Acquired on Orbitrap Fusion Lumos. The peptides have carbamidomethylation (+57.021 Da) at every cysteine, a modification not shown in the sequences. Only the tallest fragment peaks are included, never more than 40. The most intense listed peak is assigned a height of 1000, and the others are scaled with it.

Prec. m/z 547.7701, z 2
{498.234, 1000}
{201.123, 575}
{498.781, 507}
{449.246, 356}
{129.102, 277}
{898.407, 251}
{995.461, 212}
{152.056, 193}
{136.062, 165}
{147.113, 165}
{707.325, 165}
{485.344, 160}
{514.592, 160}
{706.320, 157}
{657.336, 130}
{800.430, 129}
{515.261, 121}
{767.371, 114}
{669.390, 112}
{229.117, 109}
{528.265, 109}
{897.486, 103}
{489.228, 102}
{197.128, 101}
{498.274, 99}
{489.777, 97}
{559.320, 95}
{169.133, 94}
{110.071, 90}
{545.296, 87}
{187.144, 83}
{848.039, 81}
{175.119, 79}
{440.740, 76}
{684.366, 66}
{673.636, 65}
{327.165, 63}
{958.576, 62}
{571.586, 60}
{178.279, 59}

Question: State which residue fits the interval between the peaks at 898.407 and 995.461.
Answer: The observed gap, 97.054, agrees with the residue mass of proline (P), 97.053.

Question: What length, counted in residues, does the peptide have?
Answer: 9 residues.

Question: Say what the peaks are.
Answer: y1-H2O at 129.102; y1 at 147.113; a2 at 169.133; b2 at 197.128; y8-H3PO4^2 at 449.246; y4 at 485.344; y8-H2O^2 at 489.228; y8^2 at 498.234; parent-H3PO4^2 at 498.781; y6-H3PO4 at 669.390; y6 at 767.371; y7-H3PO4 at 800.430; y8-H3PO4 at 897.486; y7 at 898.407; y8 at 995.461

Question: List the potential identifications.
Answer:
* VPMDS[Phospho]PKLK, very strong, 99%

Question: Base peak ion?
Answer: m/z 498.234 is y8^2: the last 8 residues (PMDSPKLK), charge 2+.

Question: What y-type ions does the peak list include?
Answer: y1, y4, y6, y7 and y8.

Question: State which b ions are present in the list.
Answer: b2.